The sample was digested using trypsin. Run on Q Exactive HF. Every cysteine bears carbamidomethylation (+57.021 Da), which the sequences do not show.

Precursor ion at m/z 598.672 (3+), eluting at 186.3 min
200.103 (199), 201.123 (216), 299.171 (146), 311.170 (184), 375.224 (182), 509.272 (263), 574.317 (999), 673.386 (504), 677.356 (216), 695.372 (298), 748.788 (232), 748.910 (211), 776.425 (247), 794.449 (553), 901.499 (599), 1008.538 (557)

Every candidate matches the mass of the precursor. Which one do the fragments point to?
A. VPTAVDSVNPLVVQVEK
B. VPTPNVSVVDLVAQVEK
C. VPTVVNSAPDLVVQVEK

B, namely VPTPNVSVVDLVAQVEK. The b and y ions that match come to 2 for A, 9 for B and 2 for C.

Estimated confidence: 98%
Fragment ions:
| m/z | ion |
|---|---|
| 200.103 | AQ internal |
| 299.171 | VAQ internal |
| 311.170 | PNV internal |
| 375.224 | y3 |
| 509.272 | b5 |
| 574.317 | y5 |
| 673.386 | y6 |
| 677.356 | b7-H2O |
| 695.372 | b7 |
| 748.910 | y14²⁺ |
| 776.425 | b8-H2O |
| 794.449 | b8 |
| 901.499 | y8 |
| 1008.538 | b10 |